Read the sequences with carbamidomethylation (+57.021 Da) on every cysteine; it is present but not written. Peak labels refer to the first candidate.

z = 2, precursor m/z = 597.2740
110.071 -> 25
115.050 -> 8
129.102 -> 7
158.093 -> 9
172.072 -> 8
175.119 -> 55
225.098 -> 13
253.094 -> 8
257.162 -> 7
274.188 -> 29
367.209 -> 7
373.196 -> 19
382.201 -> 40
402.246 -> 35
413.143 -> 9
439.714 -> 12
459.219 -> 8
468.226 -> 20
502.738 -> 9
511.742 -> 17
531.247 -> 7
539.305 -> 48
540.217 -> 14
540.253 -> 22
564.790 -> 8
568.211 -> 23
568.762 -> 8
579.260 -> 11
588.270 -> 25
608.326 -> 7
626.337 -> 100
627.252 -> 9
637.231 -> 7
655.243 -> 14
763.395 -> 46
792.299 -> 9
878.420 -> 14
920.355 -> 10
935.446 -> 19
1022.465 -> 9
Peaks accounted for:
mz,ion
175.119,y1+
274.188,y2+
402.246,y3+
539.305,y4+
626.337,y5+
763.395,y6+
382.201,y6++
878.420,y7+
439.714,y7++
935.446,y8+
468.226,y8++
511.742,y9++
540.253,y10++
568.762,y11++
115.050,b2+
172.072,b3+
568.211,b7+
655.243,b8+
792.299,b9+
920.355,b10+
158.093,y1-NH3+
257.162,y2-NH3+
608.326,y5-H2O+
373.196,y6-H2O++
459.219,y8-H2O++
502.738,y9-H2O++
531.247,y10-H2O++
413.143,b6-H2O+
637.231,b8-H2O+
540.217,a7+
627.252,a8+
588.270,p-H2O++
225.098,int(HS)
253.094,int(DH)
110.071,Imm-H
Plausible peptides:
- GGGSGDHSHQVR	almost certain
Theoretical neutral mass: 1192.5333 Da | Precursor error: +0.1 ppm | Bond coverage: 11 of 11 | Protein's organism: Homo sapiens | Residues the ladder does not order: none

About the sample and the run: Sampled organism(s): Homo sapiens. The sample: clinical group: histologically normal; time: adult; material: testis; extract: basic reversed-phase peptide fractionation; method: basic reversed-phase fractionation, LTQ Orbitrap Elite; fraction: 15. Peptide fragmentation: HCD.